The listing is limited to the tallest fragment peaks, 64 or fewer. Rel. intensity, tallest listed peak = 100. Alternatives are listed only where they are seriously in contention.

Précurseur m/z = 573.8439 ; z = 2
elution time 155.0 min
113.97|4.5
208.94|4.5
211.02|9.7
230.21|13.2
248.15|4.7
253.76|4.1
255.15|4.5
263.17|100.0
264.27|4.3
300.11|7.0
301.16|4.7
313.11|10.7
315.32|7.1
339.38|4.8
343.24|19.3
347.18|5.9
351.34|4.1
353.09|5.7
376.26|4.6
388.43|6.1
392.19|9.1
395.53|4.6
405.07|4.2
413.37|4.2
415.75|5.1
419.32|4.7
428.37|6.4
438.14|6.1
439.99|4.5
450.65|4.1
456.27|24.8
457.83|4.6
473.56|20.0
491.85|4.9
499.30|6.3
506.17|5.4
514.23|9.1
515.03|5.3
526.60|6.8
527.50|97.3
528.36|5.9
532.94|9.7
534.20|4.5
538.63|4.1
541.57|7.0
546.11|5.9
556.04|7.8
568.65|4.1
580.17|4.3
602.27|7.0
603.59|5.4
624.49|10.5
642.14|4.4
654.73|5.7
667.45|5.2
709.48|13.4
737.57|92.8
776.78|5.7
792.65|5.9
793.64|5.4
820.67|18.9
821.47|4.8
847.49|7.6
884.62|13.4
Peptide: (tmt)-LLAPLM(ox)PF, 99%
Mods: a TMT 6/10/11-plex tag on the N-terminus and oxidation on M6
Theoretical neutral mass: 1145.6721 Da
Matched intensity: 55%
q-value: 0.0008
Protein: Valine--tRNA ligase, mitochondrial (VARS2, Q5ST30)
Specificity: one end was not made by the enzyme
Order taken from the database: P7-F8
Explained peaks:
113.97|4.5 (n/a)
208.94|4.5 (n/a)
211.02|9.7 (n/a)
230.21|13.2 (n/a)
248.15|4.7 (n/a)
253.76|4.1 (n/a)
255.15|4.5 (n/a)
263.17|100.0 (y(2))
264.27|4.3 (n/a)
300.11|7.0 (n/a)
301.16|4.7 (n/a)
313.11|10.7 (n/a)
315.32|7.1 (a(1))
339.38|4.8 (n/a)
343.24|19.3 (b(1))
347.18|5.9 (n/a)
351.34|4.1 (n/a)
353.09|5.7 (n/a)
376.26|4.6 (n/a)
388.43|6.1 (n/a)
392.19|9.1 (y(3)-H2O)
395.53|4.6 (n/a)
405.07|4.2 (n/a)
413.37|4.2 (n/a)
415.75|5.1 (n/a)
419.32|4.7 (n/a)
428.37|6.4 (a(2))
438.14|6.1 (n/a)
439.99|4.5 (n/a)
450.65|4.1 (n/a)
456.27|24.8 (b(2))
457.83|4.6 (n/a)
473.56|20.0 (n/a)
491.85|4.9 (n/a)
499.30|6.3 (n/a)
506.17|5.4 (n/a)
514.23|9.1 (n/a)
515.03|5.3 (n/a)
526.60|6.8 (n/a)
527.50|97.3 (b(3))
528.36|5.9 (b(3) 13C)
532.94|9.7 (n/a)
534.20|4.5 (n/a)
538.63|4.1 (n/a)
541.57|7.0 (n/a)
546.11|5.9 (n/a)
556.04|7.8 (n/a)
568.65|4.1 (n/a)
580.17|4.3 (n/a)
602.27|7.0 (n/a)
603.59|5.4 (n/a)
624.49|10.5 (b(4))
642.14|4.4 (n/a)
654.73|5.7 (n/a)
667.45|5.2 (n/a)
709.48|13.4 (a(5))
737.57|92.8 (b(5))
776.78|5.7 (n/a)
792.65|5.9 (n/a)
793.64|5.4 (n/a)
820.67|18.9 (n/a)
821.47|4.8 (n/a)
847.49|7.6 (n/a)
884.62|13.4 (b(6))

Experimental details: The origin of the sample is Homo sapiens. The peptides result from digestion with trypsin. Acquisition: HCD on Orbitrap Fusion. Low-resolution MS/MS; allow 0.5 m/z on fragment masses.